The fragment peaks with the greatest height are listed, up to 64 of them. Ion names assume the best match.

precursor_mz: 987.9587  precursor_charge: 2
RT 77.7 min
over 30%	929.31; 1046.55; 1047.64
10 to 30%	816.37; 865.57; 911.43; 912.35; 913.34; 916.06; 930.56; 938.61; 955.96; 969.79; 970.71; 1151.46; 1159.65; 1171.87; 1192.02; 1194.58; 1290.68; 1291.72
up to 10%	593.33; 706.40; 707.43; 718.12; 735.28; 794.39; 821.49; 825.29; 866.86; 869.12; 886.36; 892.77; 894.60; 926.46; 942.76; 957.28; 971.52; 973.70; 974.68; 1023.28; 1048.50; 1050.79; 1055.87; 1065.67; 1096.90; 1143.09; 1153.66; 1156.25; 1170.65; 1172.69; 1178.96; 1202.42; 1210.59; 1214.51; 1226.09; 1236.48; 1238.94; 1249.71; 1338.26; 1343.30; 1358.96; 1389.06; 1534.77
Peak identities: y5 = 593.33; y6 +L = 706.40; y7 +D = 821.49; y9 +PQ = 1046.55; y10 +L = 1159.65; y11 +M = 1290.68; b6 = 816.37; b7 +L = 929.31; b7-H2O = 911.43; y9 13C = 1047.64; y11 13C = 1291.72
Proposed peptides:
1. FM(ox)FNEMLPQDLGFVDR, moderate, 65%
2. FMFNEM(ox)LPQDLGFVDR, very low, 25%
Same sequence; the site is what is uncertain.
Measured neutral mass: 1973.903 Da

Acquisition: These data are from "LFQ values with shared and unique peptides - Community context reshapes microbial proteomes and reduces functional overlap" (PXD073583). Recorded for this sample: medium: YCFA medium. Digestion was done with trypsin. Fragmented by CID. Expect fragment mass errors of up to 0.5 m/z.